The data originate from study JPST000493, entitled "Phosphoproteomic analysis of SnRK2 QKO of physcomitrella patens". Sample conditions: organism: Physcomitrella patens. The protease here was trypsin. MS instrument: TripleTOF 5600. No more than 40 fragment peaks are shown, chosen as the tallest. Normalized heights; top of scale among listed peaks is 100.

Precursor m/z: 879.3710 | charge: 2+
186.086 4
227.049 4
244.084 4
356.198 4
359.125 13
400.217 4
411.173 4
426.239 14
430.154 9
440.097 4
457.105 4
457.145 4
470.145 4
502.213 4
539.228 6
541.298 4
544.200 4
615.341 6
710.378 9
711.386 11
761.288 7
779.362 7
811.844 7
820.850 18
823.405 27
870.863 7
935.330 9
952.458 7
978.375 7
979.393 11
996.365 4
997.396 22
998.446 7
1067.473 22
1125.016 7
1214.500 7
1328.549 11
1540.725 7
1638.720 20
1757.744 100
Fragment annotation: y4 = 426.24, y8 = 823.41, y9 +E = 952.46, y10 +D = 1067.47, b3 +DQD = 359.13, b4 +A = 430.15, b6 +GG = 544.20, b9 +FDE = 935.33, b5-NH3 = 470.15, precursor-NH3++ = 870.86, precursor = 1757.74, int. AGG = 186.09
Ranked matches: {"DQDAGGFDEPNADGPPR": "fairly confident, 90%"}
Modified residues: none
Theoretical neutral mass: 1756.7289 Da
Error: -0.8 ppm
Bonds covered: 7 of 16
Precursor neutral mass: 1756.727 Da